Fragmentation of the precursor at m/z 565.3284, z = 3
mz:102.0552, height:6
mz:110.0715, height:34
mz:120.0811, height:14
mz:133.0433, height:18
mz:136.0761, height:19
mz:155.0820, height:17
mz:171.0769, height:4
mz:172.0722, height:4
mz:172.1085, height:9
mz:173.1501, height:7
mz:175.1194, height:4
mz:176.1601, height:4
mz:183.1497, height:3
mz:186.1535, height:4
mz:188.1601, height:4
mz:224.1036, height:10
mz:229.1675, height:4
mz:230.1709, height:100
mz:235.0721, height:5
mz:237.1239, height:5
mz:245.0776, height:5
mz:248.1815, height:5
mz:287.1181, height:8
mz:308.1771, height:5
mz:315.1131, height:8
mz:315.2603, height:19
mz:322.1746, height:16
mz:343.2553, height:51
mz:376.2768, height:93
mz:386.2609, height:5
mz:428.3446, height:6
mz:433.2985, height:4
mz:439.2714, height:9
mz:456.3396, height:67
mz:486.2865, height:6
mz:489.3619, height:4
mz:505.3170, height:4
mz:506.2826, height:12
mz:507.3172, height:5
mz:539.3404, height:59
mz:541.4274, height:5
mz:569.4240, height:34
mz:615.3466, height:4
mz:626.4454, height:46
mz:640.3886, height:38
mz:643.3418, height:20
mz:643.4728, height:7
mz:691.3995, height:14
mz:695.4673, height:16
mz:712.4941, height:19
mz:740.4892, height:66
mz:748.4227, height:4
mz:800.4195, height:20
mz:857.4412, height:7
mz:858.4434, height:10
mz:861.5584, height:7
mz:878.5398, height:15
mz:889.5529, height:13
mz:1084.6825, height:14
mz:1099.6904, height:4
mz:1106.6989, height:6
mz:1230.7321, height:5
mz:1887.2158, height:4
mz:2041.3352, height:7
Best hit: [TMT6plex]-ILIGNPGC[Carbamidomethyl]TYK[TMT6plex], 99%
PTMs: a TMT 6/10/11-plex tag on the N-terminus, carbamidomethylation on C8 and a TMT 6/10/11-plex tag on K11; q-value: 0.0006; From protein: Alpha-ketoglutarate-dependent dioxygenase FTO (FTO, Q9C0B1); Position in protein: 97-107; Organism: Homo sapiens; Order not fixed by the main ion series: none
Assigned peaks: 133.04 -> immonium C(cam) | 136.08 -> immonium Y | 155.08 -> PG internal | 172.07 -> GN internal | 230.17 -> intact tag | 315.11 -> PGC[Carbamidomethyl] internal | 315.26 -> a1 | 343.26 -> b1 | 376.28 -> y1 | 428.34 -> a2 | 456.34 -> b2 | 539.34 -> y2 | 541.43 -> a3 | 569.42 -> b3 | 626.45 -> b4 | 640.39 -> y3 | 712.49 -> a5 | 740.49 -> b5 | 800.42 -> y4 | 857.44 -> y5

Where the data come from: The sample was taken from Homo sapiens. Sample details: strain: iPSC line with NKX2-1 GFP and SFTPC tdTomato reporters; material: iPSC-derived alveolar epithelial type 2 cells; genotype: doxycycline-inducible KRAS G12D in AAVS1; extract: whole proteome; tmt mix: doxycycline vs vehicle. The sample was digested using trypsin. Measured on Q Exactive HF-X. The peak lists were processed by MaxQuant, which moves fragments of known charge to their 1+ m/z.